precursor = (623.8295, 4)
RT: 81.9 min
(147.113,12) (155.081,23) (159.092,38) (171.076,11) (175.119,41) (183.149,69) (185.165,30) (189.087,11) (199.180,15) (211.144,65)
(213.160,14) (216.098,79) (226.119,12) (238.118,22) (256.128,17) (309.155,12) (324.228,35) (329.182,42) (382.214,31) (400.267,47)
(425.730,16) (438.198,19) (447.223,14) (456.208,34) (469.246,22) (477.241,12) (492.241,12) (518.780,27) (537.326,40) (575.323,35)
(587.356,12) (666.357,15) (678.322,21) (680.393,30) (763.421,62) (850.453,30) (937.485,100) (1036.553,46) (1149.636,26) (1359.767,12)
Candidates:
#1 TNLYWPGTAEPLLVSSPEHPKR (confidence 0.99)
Bonds covered: 13 of 21
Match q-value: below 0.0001
From protein: N-sulfoglucosamine sulfohydrolase (SGSH, F6RC31)
Species: Equus caballus
Peaks accounted for: 937.485 [y8] | 216.098 [b2] | 183.149 [int(PL-CO)] | 211.144 [int(PL)] | 763.421 [y6] | 400.267 [y3] | 1036.553 [y9] | 329.182 [b3] | 175.119 [y1] | 537.326 [y4] | 159.092 [W immonium] | 575.323 [y10²⁺] | 324.228 [int(PLL)] | 456.208 [int(PGTAE)] | 382.214 [y6²⁺] | 850.453 [y7] | 185.165 [int(LV-CO)] | 680.393 [y12²⁺] | 518.780 [y9²⁺] | 1149.636 [y10] | 155.081 [int(PG)] | 469.246 [y8²⁺] | 238.118 [int(PGT-H2O)] | 678.322 [b5] | 256.128 [int(PGT)] | 425.730 [y7²⁺] | 213.160 [int(LV)] | 492.241 [b4] | 1359.767 [y12]

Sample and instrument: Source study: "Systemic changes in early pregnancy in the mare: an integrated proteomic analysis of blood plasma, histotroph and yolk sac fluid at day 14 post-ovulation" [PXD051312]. This sample is of Equus caballus origin. Enzyme used for proteolysis: trypsin. The technique used to fragment the peptides was HCD.